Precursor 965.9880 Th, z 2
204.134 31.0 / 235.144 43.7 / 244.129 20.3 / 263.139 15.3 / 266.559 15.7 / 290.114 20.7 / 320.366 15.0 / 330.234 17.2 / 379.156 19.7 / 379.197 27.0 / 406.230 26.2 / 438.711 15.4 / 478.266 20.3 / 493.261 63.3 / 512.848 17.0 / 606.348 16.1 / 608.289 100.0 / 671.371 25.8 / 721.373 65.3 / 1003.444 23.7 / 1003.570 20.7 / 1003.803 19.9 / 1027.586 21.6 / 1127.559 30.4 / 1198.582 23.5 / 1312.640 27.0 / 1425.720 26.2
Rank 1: VYSGVLNAGSYVLN(deam)STTGK
Posterior probability: 99%
Molecular formula: C85H135N21O30
Calculated mass: 1929.9684 Da
Explained intensity: 58%
Bonds covered: 9 of 18
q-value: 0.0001
Protein: Elongation factor G (fusA-1, Q8KAG9)
Protein positions: 338-356
Measured neutral mass: 1929.961 Da
Residues the ladder does not order: V1-Y2, S3-V5, N7-A8, G9-V12, G18-K19
Peak identities:
204.134,y2
235.144,a2
244.129,internal-SGV
263.139,b2
406.230,y4
493.261,y5
608.289,y6
721.373,y7
1127.559,y11
1312.640,y13
1425.720,y14

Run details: The biological source of the sample is Chlorobaculum tepidum TLS. Cleavage enzyme: trypsin. Fragmentation method: HCD.